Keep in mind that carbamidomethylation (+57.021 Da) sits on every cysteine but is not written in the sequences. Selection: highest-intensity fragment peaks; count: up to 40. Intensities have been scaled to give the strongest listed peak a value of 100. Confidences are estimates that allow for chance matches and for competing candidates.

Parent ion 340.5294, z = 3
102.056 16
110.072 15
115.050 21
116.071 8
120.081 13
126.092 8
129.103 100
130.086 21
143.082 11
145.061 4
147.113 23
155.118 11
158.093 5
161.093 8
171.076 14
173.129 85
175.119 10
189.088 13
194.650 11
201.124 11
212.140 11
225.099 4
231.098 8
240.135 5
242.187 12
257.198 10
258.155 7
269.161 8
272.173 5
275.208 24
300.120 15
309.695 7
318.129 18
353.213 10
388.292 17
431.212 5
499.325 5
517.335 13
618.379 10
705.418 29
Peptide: GGSLSTEIKK
Conf.: 99%
Modifications: none; Calculated monoisotopic mass: 1018.5659 Da; Share of listed intensity explained: 56%; Bond coverage: 7 of 9; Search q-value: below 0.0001; Protein: DUF636 domain-containing protein (NCU01424, Q1K6L7); Measured neutral mass: 1018.566 Da; Order not fixed by the main ion series: S3-L4
Matched peaks: 102.056 = imm E | 115.050 = b2 | 129.103 = y1-H2O | 130.086 = y1-NH3 | 147.113 = y1 | 194.650 = y3^2+ | 257.198 = y2-H2O | 275.208 = y2 | 300.120 = internal STE-H2O | 309.695 = y5^2+ | 318.129 = internal STE | 353.213 = y6^2+ | 388.292 = y3 | 431.212 = internal LSTE | 499.325 = y4-H2O | 517.335 = y4 | 618.379 = y5 | 705.418 = y6

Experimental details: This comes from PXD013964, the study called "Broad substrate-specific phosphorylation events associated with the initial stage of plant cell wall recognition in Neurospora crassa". The origin of the sample is Neurospora crassa. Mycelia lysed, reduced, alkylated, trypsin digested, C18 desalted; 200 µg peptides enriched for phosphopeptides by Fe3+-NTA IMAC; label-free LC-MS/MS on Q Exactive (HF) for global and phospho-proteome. Conditions of this sample: strain: FGSC 2489; genotype: wild type; medium: Vogel's salts, pre-grown on 2% sucrose; treatment: D-galacturonic acid + L-rhamnose; dose: 1 mM each; time: 2 minute. Peptides were generated by digestion with trypsin.